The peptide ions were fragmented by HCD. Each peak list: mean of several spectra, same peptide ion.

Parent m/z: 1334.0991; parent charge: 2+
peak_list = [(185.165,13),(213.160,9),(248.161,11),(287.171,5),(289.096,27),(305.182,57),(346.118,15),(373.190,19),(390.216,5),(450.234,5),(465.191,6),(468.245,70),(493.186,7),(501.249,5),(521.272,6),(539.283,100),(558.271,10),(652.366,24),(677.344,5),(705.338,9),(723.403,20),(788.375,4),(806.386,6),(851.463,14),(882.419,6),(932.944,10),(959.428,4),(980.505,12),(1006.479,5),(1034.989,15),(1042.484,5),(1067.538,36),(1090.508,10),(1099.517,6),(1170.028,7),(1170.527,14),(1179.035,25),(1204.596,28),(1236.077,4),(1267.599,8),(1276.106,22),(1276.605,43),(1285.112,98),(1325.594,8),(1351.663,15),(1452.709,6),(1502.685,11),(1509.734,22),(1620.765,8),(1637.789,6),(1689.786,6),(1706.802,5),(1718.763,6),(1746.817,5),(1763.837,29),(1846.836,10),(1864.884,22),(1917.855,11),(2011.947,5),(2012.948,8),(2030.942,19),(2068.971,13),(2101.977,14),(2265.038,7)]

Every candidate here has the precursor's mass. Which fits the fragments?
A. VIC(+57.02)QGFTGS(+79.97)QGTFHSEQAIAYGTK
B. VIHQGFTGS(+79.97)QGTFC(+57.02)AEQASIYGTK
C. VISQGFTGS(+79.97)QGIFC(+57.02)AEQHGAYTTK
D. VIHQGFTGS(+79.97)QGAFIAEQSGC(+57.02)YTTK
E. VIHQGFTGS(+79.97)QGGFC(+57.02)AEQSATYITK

A

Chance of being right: 0.98
Fragment annotation: a2 at 185.165, b2 at 213.160, y2 at 248.161, y3-H2O at 287.171, C(+57.02)Q internal at 289.096, y3 at 305.182, C(+57.02)QG internal at 346.118, b3 at 373.190, y4-H2O at 450.234, y4 at 468.245, C(+57.02)QGF internal at 493.186, b4 at 501.249, y5-H2O at 521.272, y5 at 539.283, b5 at 558.271, y6 at 652.366, a6 at 677.344, b6 at 705.338, y7 at 723.403, b7-H2O at 788.375, b7 at 806.386, y8 at 851.463, y17-H3PO4++ at 882.419, y18-H3PO4++ at 932.944, b18-H3PO4++ at 959.428, y9 at 980.505, y19-H3PO4++ at 1006.479, y20-H3PO4++ at 1034.989, y10 at 1067.538, y22-H3PO4++ at 1179.035, y11 at 1204.596, precursor-H3PO4++ at 1285.112, precursor-NH3++ at 1325.594, y12 at 1351.663, y13 at 1452.709, b14-H3PO4 at 1502.685, y14 at 1509.734, y15-NH3 at 1620.765, y15 at 1637.789, y16-H3PO4 at 1706.802, b16-H3PO4 at 1718.763, y17-H3PO4 at 1763.837, y18-H3PO4 at 1864.884, b18-H3PO4 at 1917.855, y19-H3PO4 at 2011.947, y19-H3PO4 isotope at 2012.948, b19-H3PO4 at 2030.942, y20-H3PO4 at 2068.971, b20-H3PO4 at 2101.977, b21-H3PO4 at 2265.038